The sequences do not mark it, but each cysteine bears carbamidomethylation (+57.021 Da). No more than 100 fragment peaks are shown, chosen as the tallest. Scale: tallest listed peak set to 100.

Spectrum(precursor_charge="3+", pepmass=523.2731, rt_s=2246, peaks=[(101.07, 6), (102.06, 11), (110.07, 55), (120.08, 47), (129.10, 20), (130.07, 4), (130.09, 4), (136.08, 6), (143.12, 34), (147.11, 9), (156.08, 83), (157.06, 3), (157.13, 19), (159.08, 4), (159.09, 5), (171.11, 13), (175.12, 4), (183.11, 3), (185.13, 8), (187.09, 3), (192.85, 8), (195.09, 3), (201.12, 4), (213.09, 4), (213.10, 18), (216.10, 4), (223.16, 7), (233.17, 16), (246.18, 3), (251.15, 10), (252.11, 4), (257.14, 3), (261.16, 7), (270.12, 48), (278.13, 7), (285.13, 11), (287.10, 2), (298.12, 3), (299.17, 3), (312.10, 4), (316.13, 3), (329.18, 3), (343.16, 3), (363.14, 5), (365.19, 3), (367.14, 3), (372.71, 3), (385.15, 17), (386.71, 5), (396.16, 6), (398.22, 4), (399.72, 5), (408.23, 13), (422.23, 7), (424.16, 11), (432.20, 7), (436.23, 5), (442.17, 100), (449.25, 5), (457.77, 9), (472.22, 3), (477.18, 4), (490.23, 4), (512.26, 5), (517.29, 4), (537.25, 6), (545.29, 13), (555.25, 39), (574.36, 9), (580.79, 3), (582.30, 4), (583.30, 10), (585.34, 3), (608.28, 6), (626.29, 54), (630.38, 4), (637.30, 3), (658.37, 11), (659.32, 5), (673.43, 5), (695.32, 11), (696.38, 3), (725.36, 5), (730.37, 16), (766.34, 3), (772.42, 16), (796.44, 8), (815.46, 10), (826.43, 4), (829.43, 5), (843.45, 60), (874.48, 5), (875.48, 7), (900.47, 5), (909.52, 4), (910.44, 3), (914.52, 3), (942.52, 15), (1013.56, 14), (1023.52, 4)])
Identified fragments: 156.08 -> y1; 213.10 -> y2; 270.12 -> y3; 385.15 -> y4; 442.17 -> y5; 555.25 -> y6; 278.13 -> y6^2; 626.29 -> y7; 725.36 -> y8; 910.44 -> y10; 1023.52 -> y11; 512.26 -> y11^2; 580.79 -> y12^2; 261.16 -> b2; 408.23 -> b3; 545.29 -> b4; 658.37 -> b5; 772.42 -> b6; 386.71 -> b6^2; 843.45 -> b7; 422.23 -> b7^2; 942.52 -> b8; 1013.56 -> b9; 195.09 -> y2-H2O; 252.11 -> y3-H2O; 367.14 -> y4-H2O; 424.16 -> y5-H2O; 537.25 -> y6-H2O; 608.28 -> y7-H2O; 826.43 -> b7-NH3; 233.17 -> a2; 517.29 -> a4; 630.38 -> a5; 815.46 -> a7; 143.12 -> internal AV-CO; 157.13 -> internal AL-CO; 171.11 -> internal AV; 185.13 -> internal AL; 223.16 -> internal HL-CO; 251.15 -> internal HL; 257.14 -> internal FH-CO; 285.13 -> internal FH; 287.10 -> internal GDGG; 299.17 -> internal LNA; 343.16 -> internal LGDG; 365.19 -> internal HLN; 398.22 -> internal FHL; 432.20 -> internal FFH; 436.23 -> internal HLNA; 110.07 -> imm. H; 120.08 -> imm. F
Peptide call: IFFHLNAVALGDGGH [0.99]
Modifications: none
Mass error: +2.0 ppm
From protein: Alpha-1B-glycoprotein (A1BG, P04217)
Residues: 262-276
Measured neutral mass: 1566.797 Da
Stretches of unproven order: I1-F2
Probable second peptide in the scan: FPSGTFEQVSQLVK (3+), giving 147.11 -> y1; 246.18 -> y2; 490.23 -> b5; 574.36 -> y5; 637.30 -> b6; 673.43 -> y6; 766.34 -> b7

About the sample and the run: Taxon: Homo sapiens. Experimental condition: material: blood plasma. The fragmentation method was HCD.